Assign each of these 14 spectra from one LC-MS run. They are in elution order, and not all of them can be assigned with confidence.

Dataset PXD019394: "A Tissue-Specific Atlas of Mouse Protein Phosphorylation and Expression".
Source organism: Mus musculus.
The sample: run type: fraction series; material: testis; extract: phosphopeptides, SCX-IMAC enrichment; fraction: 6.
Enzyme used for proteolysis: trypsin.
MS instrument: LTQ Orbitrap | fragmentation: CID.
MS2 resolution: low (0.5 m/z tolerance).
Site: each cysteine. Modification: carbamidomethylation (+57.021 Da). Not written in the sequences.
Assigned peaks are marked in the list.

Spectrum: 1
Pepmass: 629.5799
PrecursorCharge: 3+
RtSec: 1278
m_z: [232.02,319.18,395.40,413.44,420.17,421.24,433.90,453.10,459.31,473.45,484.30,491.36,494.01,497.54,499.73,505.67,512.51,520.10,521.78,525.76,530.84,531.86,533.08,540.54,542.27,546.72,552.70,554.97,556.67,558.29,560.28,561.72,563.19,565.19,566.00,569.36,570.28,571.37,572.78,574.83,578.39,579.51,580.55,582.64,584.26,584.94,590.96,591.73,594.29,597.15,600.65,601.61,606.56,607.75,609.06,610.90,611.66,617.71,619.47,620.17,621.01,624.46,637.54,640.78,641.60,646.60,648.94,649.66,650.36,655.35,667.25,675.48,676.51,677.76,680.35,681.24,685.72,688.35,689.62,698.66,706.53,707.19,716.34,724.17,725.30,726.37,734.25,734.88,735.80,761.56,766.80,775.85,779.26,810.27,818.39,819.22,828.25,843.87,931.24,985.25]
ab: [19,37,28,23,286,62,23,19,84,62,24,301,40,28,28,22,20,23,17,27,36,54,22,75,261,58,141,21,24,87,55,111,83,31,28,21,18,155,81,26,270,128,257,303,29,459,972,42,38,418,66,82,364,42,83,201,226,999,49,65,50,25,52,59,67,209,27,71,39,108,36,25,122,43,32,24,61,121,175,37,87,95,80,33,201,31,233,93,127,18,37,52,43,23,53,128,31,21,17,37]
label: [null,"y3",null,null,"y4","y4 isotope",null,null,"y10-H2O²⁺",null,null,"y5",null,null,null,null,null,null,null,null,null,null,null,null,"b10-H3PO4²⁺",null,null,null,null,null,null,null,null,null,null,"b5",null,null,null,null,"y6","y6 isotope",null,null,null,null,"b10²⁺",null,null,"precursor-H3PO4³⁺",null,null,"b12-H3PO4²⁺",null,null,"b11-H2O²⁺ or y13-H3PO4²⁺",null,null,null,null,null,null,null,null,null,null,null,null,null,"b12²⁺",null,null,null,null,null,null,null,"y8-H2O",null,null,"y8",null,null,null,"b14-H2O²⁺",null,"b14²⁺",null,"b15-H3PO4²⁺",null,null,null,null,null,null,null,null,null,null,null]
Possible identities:
1. S(+79.97)RTGSESS(+79.97)QTGASATSGR, speculative, 20%
2. S(+79.97)RTGSES(+79.97)SQTGASATSGR, speculative, 15%
3. SRTGS(+79.97)ESS(+79.97)QTGASATSGR, speculative, 10%
4. SRTGSES(+79.97)S(+79.97)QTGASATSGR, speculative, 10%
The site of the modification is ambiguous.

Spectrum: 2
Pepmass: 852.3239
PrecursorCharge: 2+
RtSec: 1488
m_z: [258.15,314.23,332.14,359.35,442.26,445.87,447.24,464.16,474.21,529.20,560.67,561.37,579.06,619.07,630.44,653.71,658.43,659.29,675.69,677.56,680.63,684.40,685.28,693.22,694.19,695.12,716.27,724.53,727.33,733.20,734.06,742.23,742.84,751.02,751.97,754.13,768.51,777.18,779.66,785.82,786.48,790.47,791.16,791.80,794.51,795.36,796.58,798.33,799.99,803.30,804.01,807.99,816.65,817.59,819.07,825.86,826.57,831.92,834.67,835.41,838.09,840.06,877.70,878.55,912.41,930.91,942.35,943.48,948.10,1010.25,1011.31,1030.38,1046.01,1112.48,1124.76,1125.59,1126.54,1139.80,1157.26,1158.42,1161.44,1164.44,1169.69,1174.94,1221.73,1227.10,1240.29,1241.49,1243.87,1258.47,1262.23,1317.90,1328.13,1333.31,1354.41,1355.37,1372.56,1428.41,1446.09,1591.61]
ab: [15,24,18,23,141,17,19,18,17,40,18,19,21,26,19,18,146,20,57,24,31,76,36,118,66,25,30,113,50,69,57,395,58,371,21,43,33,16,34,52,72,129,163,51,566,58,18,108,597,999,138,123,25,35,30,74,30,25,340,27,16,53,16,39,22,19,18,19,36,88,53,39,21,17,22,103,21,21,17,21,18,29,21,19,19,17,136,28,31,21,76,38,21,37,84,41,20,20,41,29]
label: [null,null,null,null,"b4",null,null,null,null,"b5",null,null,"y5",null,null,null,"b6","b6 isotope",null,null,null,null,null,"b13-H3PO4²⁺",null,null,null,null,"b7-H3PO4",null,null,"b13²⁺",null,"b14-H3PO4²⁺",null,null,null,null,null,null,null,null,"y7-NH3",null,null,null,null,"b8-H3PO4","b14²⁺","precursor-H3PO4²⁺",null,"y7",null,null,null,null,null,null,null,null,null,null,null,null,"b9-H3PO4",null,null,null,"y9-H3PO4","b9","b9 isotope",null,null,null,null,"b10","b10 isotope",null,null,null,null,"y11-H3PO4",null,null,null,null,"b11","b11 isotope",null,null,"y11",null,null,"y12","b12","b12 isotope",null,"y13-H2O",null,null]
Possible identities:
1. TRLASES(+79.97)ANDDNEDS, firm, 98%

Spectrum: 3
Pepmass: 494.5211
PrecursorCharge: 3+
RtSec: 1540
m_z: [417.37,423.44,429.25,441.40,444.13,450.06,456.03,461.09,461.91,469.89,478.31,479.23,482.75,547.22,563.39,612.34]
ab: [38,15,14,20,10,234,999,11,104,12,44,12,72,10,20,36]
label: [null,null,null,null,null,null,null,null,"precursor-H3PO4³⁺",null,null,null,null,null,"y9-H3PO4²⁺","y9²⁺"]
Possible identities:
1. EES(+79.97)TS(+79.97)CTRVPR, speculative, 30%
2. EES(+79.97)TSCT(+79.97)RVPR, speculative, 15%
3. EEST(+79.97)S(+79.97)CTRVPR, speculative, 5%
The site of the modification is ambiguous.

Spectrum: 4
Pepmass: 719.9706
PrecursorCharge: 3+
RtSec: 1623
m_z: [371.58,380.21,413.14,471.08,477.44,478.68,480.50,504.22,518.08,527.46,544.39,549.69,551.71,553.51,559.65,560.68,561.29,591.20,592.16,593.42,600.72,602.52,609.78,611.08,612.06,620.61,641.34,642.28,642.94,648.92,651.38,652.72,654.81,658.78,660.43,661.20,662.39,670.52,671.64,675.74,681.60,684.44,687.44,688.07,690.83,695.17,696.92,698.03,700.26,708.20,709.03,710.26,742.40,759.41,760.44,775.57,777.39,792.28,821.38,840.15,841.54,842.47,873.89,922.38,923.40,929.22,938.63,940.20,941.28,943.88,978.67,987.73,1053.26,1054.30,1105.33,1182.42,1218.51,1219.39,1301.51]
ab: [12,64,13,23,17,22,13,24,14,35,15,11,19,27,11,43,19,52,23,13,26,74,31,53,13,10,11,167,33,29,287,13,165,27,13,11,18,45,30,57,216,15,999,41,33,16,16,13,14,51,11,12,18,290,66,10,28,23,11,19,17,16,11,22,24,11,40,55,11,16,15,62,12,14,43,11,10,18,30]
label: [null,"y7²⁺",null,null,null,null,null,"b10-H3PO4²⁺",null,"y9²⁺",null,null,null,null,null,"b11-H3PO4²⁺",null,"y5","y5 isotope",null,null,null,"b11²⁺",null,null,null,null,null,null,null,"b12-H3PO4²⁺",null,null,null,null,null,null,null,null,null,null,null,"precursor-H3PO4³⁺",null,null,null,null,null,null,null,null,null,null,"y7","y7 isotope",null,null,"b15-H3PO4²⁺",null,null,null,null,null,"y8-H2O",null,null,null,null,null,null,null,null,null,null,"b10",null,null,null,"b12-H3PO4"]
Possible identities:
1. S(+79.97)PPREGSQGELT(+79.97)PANSQSR, good, 85%
2. SPPREGS(+79.97)QGELT(+79.97)PANSQSR, speculative, 10%
The site of the modification is ambiguous.

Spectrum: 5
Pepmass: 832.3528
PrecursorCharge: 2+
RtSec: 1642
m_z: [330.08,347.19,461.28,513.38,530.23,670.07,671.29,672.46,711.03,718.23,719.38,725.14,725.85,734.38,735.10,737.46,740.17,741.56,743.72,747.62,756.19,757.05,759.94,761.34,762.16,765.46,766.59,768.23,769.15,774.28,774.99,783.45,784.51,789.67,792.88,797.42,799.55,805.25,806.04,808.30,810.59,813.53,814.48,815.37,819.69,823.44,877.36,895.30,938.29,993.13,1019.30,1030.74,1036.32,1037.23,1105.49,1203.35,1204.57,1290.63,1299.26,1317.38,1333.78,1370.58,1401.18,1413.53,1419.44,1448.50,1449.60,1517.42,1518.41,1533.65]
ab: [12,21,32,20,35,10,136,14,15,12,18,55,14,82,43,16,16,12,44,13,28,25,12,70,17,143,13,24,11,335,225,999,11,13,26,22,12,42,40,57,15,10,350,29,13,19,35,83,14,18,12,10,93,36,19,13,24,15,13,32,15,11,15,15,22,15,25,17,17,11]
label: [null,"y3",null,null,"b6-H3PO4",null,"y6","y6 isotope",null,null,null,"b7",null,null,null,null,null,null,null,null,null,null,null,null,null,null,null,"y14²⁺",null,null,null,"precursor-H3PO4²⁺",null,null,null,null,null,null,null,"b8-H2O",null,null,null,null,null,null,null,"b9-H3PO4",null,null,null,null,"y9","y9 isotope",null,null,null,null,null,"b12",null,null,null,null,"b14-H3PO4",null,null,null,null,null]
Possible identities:
1. KSS(+79.97)TGSPTS(+79.97)PINAEK, speculative, 35%
2. KSSTGS(+79.97)PTS(+79.97)PINAEK, speculative, 20%
3. KSST(+79.97)GSPTS(+79.97)PINAEK, speculative, 10%
4. KS(+79.97)STGSPTS(+79.97)PINAEK, speculative, 10%
The site of the modification is ambiguous.

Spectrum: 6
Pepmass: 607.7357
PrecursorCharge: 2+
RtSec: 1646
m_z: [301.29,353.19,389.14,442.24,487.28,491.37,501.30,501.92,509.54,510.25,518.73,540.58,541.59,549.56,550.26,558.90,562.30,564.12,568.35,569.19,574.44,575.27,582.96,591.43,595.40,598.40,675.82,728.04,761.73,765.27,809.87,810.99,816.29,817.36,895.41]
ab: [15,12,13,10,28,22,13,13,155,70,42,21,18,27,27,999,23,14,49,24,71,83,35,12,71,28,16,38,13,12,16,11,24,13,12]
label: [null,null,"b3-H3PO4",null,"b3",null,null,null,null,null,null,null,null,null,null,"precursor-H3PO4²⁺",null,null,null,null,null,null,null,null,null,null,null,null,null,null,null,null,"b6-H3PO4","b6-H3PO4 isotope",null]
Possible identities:
1. YRS(+79.97)PYS(+79.97)GPK, fair, 65%
2. YRS(+79.97)PY(+79.97)SGPK, speculative, 25%
The site of the modification is ambiguous.

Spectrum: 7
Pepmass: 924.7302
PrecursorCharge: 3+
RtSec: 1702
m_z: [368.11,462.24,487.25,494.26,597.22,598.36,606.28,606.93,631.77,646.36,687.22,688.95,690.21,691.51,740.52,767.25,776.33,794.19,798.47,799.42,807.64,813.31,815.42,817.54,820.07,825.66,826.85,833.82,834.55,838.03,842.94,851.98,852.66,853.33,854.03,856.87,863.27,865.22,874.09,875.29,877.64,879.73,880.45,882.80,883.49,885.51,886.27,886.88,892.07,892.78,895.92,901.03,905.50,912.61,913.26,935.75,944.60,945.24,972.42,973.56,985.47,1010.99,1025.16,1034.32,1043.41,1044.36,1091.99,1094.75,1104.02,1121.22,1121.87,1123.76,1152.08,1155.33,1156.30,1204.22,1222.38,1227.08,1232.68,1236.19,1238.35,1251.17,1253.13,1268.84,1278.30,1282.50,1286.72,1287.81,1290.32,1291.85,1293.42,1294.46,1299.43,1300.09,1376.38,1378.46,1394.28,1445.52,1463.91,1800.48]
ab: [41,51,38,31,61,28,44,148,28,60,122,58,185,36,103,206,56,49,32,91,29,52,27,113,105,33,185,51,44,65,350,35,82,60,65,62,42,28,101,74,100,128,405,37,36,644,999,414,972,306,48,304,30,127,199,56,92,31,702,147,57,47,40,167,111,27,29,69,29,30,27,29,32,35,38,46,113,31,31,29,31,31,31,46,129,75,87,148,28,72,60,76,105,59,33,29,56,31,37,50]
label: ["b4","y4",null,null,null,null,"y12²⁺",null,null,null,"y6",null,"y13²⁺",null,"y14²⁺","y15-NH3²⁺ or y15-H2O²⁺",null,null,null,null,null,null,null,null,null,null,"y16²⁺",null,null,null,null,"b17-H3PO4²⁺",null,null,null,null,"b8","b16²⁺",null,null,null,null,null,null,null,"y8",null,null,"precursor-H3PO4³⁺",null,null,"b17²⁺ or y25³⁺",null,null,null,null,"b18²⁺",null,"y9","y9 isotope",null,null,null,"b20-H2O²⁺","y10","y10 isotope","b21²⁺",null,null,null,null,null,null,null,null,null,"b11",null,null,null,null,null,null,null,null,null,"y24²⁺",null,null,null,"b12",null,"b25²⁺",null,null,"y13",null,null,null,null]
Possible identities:
1. AKPAAQS(+79.97)EEETATS(+79.97)PAASPTPQSAER, fair, 75%
2. AKPAAQSEEET(+79.97)ATS(+79.97)PAASPTPQSAER, speculative, 15%
The site of the modification is ambiguous.

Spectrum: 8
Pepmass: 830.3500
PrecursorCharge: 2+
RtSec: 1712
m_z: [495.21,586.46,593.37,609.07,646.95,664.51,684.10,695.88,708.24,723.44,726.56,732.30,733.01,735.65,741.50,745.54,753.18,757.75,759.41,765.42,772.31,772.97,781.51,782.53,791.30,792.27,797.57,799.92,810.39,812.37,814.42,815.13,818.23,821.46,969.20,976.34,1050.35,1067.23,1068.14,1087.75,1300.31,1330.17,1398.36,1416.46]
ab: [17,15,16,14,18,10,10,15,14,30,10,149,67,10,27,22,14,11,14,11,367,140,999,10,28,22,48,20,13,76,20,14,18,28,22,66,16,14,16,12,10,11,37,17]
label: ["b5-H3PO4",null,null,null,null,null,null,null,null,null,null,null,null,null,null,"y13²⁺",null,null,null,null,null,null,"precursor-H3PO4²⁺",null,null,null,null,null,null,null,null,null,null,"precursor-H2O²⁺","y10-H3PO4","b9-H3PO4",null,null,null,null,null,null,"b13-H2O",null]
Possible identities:
1. GIVRS(+79.97)PCGS(+79.97)PTGSPK, good, 95%

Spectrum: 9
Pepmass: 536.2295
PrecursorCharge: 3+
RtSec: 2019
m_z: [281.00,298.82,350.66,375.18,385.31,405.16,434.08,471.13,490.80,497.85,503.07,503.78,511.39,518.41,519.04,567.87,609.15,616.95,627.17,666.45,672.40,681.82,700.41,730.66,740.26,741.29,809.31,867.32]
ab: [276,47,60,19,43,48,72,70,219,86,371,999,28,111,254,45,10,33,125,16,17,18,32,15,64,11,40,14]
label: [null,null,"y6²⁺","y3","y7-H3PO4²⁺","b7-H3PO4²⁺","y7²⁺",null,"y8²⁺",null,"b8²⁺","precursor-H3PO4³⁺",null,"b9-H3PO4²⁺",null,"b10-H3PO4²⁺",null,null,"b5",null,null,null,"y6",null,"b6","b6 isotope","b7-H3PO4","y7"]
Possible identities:
1. RS(+79.97)SSELS(+79.97)PEVVEK, fair, 80%
2. RSS(+79.97)SELS(+79.97)PEVVEK, speculative, 15%
The site of the modification is ambiguous.

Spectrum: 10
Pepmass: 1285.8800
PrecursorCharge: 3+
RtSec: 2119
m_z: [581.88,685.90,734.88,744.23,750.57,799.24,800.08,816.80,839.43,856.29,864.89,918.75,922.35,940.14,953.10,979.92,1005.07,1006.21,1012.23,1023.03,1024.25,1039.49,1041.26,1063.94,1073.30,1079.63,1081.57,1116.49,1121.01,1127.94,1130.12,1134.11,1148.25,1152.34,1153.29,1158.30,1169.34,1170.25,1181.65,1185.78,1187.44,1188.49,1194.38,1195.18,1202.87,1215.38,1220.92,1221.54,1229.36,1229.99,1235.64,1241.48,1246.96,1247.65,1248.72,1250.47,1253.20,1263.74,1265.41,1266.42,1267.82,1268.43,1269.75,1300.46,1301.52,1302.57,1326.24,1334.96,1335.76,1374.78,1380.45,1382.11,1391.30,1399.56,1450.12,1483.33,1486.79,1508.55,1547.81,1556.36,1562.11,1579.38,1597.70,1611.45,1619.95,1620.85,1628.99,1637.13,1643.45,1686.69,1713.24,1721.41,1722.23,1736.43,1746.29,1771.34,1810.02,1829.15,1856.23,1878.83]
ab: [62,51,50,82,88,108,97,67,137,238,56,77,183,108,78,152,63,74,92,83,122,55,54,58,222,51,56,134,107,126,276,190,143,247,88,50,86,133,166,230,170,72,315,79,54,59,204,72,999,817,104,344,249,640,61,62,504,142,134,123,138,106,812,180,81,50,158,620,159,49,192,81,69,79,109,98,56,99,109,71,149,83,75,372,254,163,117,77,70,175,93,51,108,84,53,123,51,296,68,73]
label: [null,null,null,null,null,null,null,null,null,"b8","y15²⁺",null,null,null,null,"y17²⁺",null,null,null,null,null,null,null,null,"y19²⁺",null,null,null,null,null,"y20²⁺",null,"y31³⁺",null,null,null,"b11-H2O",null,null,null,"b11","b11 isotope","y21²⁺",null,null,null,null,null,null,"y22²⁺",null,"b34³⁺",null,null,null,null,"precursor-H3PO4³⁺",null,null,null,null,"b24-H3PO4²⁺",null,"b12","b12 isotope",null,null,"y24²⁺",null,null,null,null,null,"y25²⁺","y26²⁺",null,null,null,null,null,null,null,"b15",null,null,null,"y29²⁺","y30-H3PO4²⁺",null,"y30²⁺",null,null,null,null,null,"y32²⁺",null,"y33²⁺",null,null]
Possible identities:
1. QADVADQQTTELPAENGETENQS(+79.97)PASEEEKEAKSD, good, 90%
2. QADVADQQTTELPAENGETENQSPASEEEKEAKS(+79.97)D, speculative, 5%
The site of the modification is ambiguous.

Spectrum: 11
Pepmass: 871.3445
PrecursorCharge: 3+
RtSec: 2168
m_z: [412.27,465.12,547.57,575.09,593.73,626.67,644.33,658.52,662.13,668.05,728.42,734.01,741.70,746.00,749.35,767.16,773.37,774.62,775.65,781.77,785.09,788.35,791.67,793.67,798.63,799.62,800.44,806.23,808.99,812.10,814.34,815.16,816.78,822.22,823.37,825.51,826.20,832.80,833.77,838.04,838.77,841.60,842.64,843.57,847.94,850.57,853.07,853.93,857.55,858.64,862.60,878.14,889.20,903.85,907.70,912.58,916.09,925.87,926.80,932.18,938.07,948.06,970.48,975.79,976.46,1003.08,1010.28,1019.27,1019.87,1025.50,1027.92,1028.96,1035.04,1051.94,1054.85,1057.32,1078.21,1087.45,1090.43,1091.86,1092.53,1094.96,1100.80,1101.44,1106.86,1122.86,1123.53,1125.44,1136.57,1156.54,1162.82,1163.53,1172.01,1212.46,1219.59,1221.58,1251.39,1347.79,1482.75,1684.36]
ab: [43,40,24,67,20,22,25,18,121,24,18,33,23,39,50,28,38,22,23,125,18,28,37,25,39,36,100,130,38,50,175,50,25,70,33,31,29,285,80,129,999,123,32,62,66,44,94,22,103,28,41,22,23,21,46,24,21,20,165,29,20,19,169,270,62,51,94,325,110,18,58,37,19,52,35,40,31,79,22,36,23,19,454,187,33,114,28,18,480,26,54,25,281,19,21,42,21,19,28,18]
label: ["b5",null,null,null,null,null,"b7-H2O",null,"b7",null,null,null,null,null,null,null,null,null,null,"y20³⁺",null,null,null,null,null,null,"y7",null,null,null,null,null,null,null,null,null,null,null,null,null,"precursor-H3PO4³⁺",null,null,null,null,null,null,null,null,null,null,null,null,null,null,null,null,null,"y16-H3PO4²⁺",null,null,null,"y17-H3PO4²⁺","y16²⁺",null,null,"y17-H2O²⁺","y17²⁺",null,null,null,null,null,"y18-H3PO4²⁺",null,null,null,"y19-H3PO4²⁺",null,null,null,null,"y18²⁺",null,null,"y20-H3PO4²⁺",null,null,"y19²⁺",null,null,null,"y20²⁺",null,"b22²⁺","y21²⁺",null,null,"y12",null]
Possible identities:
1. GLVAAYSGES(+79.97)DS(+79.97)EEEQERGGPER, firm, 98%

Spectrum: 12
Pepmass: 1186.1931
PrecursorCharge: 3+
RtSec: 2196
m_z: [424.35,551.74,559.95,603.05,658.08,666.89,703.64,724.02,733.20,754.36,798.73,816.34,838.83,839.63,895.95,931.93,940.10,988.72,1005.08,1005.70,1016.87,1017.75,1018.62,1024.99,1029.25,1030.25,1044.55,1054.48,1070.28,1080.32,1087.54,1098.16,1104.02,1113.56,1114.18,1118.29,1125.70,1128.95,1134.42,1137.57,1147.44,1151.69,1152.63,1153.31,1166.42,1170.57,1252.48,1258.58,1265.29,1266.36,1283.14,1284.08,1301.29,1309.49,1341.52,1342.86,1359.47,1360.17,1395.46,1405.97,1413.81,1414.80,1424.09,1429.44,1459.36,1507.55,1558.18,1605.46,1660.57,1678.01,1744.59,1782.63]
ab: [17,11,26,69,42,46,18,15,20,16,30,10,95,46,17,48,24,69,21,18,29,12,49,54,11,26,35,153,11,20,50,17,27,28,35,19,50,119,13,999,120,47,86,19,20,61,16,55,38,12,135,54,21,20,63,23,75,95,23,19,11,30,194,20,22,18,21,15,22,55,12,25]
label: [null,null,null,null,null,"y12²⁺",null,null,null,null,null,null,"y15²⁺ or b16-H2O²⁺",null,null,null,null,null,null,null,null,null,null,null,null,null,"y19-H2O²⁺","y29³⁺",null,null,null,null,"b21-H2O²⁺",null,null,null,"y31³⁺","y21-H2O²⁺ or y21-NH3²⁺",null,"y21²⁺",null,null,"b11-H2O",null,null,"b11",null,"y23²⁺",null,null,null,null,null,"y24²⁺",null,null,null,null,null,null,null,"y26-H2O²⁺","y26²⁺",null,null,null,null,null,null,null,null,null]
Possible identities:
1. (-17.03)-QADVADQQTTELPAENGETENQSPASEEEKEAK, good, 90%

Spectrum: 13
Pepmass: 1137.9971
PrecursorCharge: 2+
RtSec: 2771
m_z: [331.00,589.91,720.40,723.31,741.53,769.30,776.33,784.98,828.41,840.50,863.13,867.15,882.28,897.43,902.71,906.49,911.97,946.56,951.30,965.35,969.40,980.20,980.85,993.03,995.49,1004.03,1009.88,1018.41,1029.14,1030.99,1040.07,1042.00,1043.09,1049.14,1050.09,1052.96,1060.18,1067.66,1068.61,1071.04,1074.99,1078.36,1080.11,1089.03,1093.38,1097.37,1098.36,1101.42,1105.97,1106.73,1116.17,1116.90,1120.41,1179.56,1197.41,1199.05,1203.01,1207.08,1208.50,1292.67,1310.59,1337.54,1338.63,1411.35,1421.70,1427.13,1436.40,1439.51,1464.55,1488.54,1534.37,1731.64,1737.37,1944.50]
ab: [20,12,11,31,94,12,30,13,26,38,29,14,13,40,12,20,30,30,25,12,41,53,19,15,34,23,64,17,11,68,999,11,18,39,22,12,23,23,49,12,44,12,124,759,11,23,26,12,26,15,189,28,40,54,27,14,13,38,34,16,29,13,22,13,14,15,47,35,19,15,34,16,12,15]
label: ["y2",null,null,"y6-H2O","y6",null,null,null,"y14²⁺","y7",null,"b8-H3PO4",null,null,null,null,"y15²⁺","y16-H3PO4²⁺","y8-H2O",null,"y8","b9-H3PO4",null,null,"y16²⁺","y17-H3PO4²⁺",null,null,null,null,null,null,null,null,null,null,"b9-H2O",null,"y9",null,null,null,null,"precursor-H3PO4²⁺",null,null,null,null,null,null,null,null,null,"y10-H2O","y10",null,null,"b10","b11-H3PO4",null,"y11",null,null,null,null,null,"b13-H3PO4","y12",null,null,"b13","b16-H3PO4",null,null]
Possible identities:
1. AVDS(+79.97)S(+79.97)SEEIEVEVPVVDRR, good, 85%
2. AVDS(+79.97)SS(+79.97)EEIEVEVPVVDRR, speculative, 10%
The site of the modification is ambiguous.

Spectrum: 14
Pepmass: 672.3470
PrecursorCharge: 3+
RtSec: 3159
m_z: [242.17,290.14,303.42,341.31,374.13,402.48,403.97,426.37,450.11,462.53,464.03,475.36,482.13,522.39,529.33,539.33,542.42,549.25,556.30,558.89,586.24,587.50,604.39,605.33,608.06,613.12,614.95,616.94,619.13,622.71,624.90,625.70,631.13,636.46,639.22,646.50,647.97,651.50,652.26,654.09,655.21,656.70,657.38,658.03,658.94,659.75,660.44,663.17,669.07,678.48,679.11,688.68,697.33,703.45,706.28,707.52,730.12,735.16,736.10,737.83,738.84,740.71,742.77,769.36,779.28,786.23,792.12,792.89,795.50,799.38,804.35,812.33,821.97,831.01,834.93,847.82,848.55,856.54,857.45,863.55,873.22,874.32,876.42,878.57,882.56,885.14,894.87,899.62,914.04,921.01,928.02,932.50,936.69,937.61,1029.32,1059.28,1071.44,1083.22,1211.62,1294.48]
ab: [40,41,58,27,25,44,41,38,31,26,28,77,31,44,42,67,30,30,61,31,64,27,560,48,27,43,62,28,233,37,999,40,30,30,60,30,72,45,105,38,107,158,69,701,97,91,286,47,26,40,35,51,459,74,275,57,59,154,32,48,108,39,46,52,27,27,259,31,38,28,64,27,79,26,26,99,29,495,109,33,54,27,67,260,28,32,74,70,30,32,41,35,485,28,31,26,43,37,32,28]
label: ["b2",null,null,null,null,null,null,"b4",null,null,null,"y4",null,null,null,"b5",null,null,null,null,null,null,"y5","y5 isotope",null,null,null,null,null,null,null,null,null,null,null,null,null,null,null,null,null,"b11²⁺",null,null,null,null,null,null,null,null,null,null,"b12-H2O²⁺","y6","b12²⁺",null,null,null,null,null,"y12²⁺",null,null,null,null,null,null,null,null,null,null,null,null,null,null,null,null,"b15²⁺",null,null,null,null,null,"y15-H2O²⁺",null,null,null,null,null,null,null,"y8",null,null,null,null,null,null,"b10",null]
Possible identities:
1. LQLALQDWDQTVETAQR, firm, 99%